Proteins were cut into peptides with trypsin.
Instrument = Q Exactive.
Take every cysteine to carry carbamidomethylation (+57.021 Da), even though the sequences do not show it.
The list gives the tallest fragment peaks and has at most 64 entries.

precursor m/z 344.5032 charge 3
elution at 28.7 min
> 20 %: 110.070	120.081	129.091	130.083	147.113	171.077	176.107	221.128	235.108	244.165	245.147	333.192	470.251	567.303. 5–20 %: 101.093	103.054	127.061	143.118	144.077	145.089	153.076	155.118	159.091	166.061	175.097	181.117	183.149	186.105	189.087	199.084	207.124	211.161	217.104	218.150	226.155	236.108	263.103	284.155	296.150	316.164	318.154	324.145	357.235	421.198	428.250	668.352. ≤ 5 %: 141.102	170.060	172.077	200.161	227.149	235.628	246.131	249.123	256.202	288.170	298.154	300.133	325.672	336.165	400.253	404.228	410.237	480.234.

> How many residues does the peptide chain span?
It contains 8 residues.

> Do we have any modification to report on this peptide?
Modifications to report: none.

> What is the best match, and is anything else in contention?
{"TDFTPHWK": "secure, 98%"}

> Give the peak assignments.
m/z 147.113: y1 +K
m/z 333.192: y2 +W
m/z 470.251: y3 +H
m/z 235.628: y3 2+
m/z 567.303: y4 +P
m/z 284.155: y4 2+
m/z 668.352: y5 +T
m/z 316.164: y2-NH3
m/z 325.672: y5-H2O 2+
m/z 189.087: a2
m/z 318.154: TPH-H2O internal
m/z 336.165: TPH internal
m/z 421.198: PHW internal
m/z 110.070: H immonium
m/z 120.081: F immonium
m/z 159.091: W immonium

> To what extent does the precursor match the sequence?
That is an error of +0.5 ppm, since the calculated m/z is 344.5030.